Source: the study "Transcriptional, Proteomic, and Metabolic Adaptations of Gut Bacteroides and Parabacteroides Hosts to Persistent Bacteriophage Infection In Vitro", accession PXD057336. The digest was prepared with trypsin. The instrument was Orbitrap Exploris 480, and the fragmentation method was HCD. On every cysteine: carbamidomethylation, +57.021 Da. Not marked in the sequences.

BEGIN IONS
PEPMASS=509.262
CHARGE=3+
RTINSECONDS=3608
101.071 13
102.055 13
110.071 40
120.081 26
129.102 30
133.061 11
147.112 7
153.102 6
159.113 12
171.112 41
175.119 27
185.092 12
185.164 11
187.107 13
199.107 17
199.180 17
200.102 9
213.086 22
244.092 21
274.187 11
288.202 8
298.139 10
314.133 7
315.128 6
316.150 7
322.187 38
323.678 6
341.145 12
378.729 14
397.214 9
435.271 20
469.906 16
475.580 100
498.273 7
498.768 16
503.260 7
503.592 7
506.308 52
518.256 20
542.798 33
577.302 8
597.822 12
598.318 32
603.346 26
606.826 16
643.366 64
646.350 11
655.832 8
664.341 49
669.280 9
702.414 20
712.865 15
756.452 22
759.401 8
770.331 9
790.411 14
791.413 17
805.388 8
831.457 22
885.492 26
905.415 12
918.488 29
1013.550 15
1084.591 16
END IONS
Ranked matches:
1. TPDQAQEIHAFIR - 0.99
Calculated mass: 1524.7685 Da
Matched intensity: 71%
From protein: Triosephosphate isomerase (tpiA, A0A139LST5)
Position in protein: 179-191
Neutral mass: 1524.764 Da
Peptide ends: one end was not made by the enzyme
Residues the ladder does not order: none
What each peak is: y12^3 475.58 | y5 643.37 | y4 506.31 | y11^2 664.34 | a2 171.11 | imm H 110.07 | y5^2 322.19 | y9^2 542.80 | y10-NH3^2 598.32 | y1 175.12 | y7 885.49 | imm F 120.08 | int PD 213.09 | y6 756.45 | int DQ 244.09 | y3 435.27 | b2 199.11 | y9 1084.59 | y10^2 606.83 | y8-NH3^2 498.77 | y8 1013.55 | y12^2 712.87 | y6^2 378.73 | imm E 102.06 | imm Q 101.07 | int PDQ 341.15 | y10-H2O^2 597.82 | int PD-CO 185.09 | int QA 200.10 | int PDQAQE 669.28 | b7 770.33 | y11-NH3^2 655.83 | y2 288.20 | parent-NH3^3 503.59 | parent-H2O^3 503.26 | y8-H2O^2 498.27 | b3 314.13 | int DQA 315.13